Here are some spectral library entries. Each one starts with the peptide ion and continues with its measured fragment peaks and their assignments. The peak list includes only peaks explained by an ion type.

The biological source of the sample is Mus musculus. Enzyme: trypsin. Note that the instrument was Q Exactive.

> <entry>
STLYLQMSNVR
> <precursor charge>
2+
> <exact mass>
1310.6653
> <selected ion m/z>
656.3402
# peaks
[1010.524,622] <y8>
[847.437,883] <y7>
[734.365,999] <y6>
[717.335,114] <y6-NH3>
[716.352,57] <y6-H2O>
[606.303,519] <y5>
[475.266,294] <y4>
[447.221,60] <b4-H2O>
[302.172,206] <b3>
[284.159,684] <b3-H2O>
[274.187,175] <y2>
[189.088,120] <b2>
[175.119,219] <y1>
[171.076,210] <b2-H2O>
[161.092,69] <a2>
[136.076,330] <imm(Y)>
[101.071,54] <imm(Q)>
Conf.: confident

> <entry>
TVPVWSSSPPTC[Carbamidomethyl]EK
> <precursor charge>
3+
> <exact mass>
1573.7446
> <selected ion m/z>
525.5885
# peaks
[1179.521,133] <y10 iso1>
[1178.519,120] <y10>
[992.448,167] <y9>
[905.407,112] <y8>
[818.365,167] <y7>
[731.335,999] <y6>
[713.325,104] <y6-H2O>
[634.286,910] <y5>
[616.281,114] <y5-H2O>
[537.231,132] <y4>
[488.182,83] <PTC[Carbamidomethyl]E internal>
[436.188,149] <y3>
[397.241,23] <b4>
[366.173,382] <y6++>
[359.138,37] <PTC[Carbamidomethyl] internal>
[317.646,80] <y5++>
[290.080,34] <C[Carbamidomethyl]E internal>
[286.155,27] <VW internal>
[276.158,24] <y2>
[274.118,38] <WS internal>
[262.087,35] <TC[Carbamidomethyl] internal>
[258.144,24] <y2-H2O>
[201.123,197] <b2>
[197.127,298] <VP internal>
[173.128,958] <a2>
[169.134,455] <VP-CO internal>
[159.092,225] <imm(W)>
[147.113,73] <y1>
[130.086,27] <y1-NH3>
[129.102,122] <y1-H2O>
Conf.: confident

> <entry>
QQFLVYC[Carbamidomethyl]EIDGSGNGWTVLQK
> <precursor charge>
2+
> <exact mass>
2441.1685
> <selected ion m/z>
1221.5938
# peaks
[1826.852,320] <y16>
[1663.768,271] <y15>
[1503.727,116] <y14>
[1261.604,418] <y12>
[1146.598,346] <y11>
[1051.455,98] <b8-NH3>
[1002.548,115] <y9>
[831.469,86] <y7>
[616.339,95] <b5>
[599.325,238] <b5-NH3>
[598.338,85] <b5-H2O>
[588.370,269] <y5>
[517.273,118] <b4>
[500.249,485] <b4-NH3>
[499.264,256] <b4-H2O>
[487.324,130] <y4>
[404.195,310] <b3>
[388.256,233] <y3>
[387.169,999] <b3-NH3>
[257.123,252] <b2>
[240.097,270] <b2-NH3>
[239.112,90] <b2-H2O>
Conf.: confident